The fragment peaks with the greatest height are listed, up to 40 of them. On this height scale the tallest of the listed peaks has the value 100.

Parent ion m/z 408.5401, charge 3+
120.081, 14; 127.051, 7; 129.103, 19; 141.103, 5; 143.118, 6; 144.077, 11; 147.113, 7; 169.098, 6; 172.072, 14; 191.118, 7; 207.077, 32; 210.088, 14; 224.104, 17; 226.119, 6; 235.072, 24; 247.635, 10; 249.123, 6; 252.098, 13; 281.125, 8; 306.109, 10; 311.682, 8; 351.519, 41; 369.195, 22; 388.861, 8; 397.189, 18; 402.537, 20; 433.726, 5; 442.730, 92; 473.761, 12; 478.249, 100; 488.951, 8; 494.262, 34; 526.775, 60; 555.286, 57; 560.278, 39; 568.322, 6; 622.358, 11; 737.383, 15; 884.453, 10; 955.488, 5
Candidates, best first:
1) NGPAFDKPSYK (confidence 0.99)
Theoretical neutral mass: 1222.5982 Da; Precursor mass error: +0.2 ppm; Share of listed intensity explained: 73%; From protein: Protocadherin alpha-12 (PCDHA12, Q9UN75); Position in protein: 238-248; Precursor neutral mass: 1222.598 Da; Stretches of unproven order: P8-Y10
Ion assignments: 120.08 imm. F | 129.10 y(1)-H2O | 141.10 PA-CO internal | 144.08 a(2) | 147.11 y(1) | 169.10 PA internal | 172.07 b(2) | 226.12 GPA internal | 247.64 y(4)++ | 252.10 b(3)-NH3 | 311.68 y(5)++ | 351.52 y(9)+++ | 369.20 y(6)++ | 402.54 precursor-H2O+++ | 433.73 y(7)-H2O++ | 442.73 y(7)++ | 478.25 y(8)++ | 494.26 y(4) | 526.78 y(9)++ | 555.29 y(10)++ | 622.36 y(5) | 737.38 y(6) | 884.45 y(7) | 955.49 y(8)

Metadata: The sample under study is from Homo sapiens. Fragmented by HCD.